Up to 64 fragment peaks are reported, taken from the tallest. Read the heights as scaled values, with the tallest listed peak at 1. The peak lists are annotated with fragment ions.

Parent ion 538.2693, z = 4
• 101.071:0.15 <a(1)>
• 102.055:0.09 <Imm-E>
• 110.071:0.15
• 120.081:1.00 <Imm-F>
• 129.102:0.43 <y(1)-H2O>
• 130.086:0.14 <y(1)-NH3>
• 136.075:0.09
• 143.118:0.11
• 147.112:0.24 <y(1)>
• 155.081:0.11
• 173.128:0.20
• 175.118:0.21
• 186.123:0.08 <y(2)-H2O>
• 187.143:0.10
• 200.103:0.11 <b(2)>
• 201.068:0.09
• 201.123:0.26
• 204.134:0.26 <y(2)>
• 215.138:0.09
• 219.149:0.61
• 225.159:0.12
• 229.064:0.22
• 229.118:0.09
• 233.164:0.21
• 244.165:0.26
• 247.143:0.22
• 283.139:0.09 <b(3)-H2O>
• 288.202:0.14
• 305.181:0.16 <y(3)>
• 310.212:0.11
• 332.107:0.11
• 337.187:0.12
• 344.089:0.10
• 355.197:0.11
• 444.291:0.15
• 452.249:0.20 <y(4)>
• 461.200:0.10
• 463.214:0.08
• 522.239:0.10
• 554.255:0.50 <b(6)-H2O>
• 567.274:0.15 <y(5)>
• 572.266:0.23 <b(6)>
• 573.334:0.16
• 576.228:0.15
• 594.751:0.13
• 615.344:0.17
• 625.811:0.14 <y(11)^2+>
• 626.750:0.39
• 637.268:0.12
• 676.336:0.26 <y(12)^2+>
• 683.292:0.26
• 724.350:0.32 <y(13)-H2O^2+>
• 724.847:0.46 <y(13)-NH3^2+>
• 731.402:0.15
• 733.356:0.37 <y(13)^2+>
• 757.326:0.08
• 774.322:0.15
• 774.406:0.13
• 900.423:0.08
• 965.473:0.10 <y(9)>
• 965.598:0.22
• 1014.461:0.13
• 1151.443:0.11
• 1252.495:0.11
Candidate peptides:
1. QATVGDINTERPGMLDFTGK - firm
Chemical formula: C91H148N26O32S; Precursor error: +0.3 ppm; Bonds covered: 11 of 19; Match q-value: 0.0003; Source protein: Acyl-CoA-binding protein (DBI, P07108); Position in protein: 34-53; Organism: Homo sapiens; Neutral mass: 2149.048 Da

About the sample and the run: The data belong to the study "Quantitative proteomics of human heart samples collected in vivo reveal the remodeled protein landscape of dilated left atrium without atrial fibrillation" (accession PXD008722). Organism of origin: Homo sapiens. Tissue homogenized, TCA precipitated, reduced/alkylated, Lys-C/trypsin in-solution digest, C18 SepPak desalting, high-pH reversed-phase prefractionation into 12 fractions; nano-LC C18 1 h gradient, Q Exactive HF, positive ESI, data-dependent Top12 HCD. Sample details: material: right atrium biopsy; clinical group: mitral valve regurgitation; fraction: 3. The digesting enzyme was trypsin. Fragmented by HCD.